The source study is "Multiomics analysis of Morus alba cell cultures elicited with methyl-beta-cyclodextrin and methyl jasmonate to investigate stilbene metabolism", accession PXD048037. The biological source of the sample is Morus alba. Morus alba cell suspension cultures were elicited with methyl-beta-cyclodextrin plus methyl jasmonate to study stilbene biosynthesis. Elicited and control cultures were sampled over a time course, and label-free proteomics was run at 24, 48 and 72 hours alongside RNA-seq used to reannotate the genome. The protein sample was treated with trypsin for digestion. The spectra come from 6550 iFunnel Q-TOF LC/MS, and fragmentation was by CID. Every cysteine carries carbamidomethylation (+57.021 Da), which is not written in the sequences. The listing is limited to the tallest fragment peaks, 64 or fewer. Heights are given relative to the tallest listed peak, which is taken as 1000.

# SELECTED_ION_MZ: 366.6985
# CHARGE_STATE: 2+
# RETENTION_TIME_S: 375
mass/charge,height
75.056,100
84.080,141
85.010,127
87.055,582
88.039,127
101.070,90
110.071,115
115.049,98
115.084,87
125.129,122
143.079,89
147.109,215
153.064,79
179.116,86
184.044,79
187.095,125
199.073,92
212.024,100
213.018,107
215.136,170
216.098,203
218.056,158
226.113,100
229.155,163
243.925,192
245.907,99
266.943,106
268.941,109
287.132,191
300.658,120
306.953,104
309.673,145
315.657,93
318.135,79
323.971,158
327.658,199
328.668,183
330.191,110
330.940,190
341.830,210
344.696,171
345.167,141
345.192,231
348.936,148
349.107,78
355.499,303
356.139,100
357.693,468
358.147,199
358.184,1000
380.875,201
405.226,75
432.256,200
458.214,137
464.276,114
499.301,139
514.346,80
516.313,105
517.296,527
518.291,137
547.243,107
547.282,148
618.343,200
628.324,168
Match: NTLEGAK - 55%
Measured neutral mass: 731.382 Da
Fragment assignments: 84.080: imm. K-17 | 87.055: a1 | 199.073: b2-17 | 216.098: b2 | 309.673: y6^2 | 357.693: precursor-18^2 | 358.184: precursor-17^2 | 517.296: y5 | 618.343: y6